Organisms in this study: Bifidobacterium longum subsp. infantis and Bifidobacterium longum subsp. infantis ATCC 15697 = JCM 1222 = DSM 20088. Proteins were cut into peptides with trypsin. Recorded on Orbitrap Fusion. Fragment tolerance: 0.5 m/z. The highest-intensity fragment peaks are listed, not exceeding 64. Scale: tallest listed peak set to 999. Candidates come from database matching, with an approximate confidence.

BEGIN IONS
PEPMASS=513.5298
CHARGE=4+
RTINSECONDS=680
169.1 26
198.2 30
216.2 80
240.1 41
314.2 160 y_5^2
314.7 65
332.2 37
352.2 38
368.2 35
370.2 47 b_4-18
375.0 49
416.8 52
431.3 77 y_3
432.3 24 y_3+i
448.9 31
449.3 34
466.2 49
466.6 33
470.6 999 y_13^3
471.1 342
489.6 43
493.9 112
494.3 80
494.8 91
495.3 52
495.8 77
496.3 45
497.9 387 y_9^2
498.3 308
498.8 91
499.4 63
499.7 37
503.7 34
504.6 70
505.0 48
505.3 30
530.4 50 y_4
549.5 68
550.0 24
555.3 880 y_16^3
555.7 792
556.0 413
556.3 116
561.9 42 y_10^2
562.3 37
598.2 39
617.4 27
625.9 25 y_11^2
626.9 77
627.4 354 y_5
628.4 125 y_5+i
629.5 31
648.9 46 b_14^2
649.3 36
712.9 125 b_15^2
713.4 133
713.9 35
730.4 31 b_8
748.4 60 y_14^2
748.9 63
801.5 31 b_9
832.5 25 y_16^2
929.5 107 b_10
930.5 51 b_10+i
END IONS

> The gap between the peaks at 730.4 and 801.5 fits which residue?
It works out to 71.1, which fits alanine (A) (residue mass 71.0).

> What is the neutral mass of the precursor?
Evaluating 4 × (m/z − 1.00728) gives 2050.090 Da.

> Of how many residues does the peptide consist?
Number of residues: 20.

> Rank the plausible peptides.
GDSKPASSAQKPAAKPVQQR - 99%

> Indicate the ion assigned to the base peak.
The ion observed at m/z 470.6 is y_13^3. It represents the last 13 residues (SAQKPAAKPVQQR), charge 3+.